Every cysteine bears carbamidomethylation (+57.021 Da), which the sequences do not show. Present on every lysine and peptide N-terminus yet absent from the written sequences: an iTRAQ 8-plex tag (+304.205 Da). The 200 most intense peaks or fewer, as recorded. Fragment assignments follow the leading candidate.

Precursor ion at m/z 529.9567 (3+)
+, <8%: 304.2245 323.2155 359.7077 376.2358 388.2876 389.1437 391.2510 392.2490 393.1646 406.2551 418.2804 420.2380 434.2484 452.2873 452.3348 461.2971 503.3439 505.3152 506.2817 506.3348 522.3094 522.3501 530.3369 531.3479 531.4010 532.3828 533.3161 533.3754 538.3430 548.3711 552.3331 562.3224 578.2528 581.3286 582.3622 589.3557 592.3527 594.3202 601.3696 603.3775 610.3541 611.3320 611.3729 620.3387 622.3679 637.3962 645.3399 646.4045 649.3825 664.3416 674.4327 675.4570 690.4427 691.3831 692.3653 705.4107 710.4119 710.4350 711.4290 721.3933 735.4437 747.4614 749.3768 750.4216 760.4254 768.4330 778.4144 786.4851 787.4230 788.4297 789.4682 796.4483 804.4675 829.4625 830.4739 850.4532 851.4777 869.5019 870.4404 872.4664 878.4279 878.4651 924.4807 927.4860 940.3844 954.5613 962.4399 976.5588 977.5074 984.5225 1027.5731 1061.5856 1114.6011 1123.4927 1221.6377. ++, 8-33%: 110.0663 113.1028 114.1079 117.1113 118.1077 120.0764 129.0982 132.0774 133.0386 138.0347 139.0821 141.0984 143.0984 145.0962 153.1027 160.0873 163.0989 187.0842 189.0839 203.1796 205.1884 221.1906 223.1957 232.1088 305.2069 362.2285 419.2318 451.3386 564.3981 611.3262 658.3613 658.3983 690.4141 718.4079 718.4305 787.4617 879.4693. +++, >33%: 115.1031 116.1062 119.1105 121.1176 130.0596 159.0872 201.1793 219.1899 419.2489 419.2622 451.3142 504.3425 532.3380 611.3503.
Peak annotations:
  113.1028 tag reporter
  114.1079 tag reporter
  115.1031 tag reporter
  116.1062 tag reporter
  117.1113 tag reporter
  118.1077 tag reporter
  119.1105 tag reporter
  121.1176 tag reporter
  362.2285 b(1)
  391.2510 a(2)
  419.2622 b(2)
  451.3142 y(1)
  504.3425 a(3)
  532.3380 b(3)
  594.3202 y(2)-NH3
  611.3503 y(2)
  690.4141 a(4)
  710.4119 y(3)
  718.4079 b(4)
  850.4532 a(5)
  870.4404 y(4)
  878.4651 b(5)
  977.5074 b(6)
Suggested sequence: GGLWCVCK
ID confidence: near certain
Chemical formula: C56[13C]14H114N18[15N]2O17S2 | Precursor mass error: -2.5 ppm | Observed mass: 1586.848 Da | Order not fixed by the main ion series: none

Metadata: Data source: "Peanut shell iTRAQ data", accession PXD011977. The sample analysed here came from Arachis hypogaea. Recorded for this sample: run type: fraction series; material: shell; extract: high-pH reversed-phase peptide fraction; itraq channels: mixed treatment conditions. The sample was digested using trypsin. Instrument: TripleTOF 5600.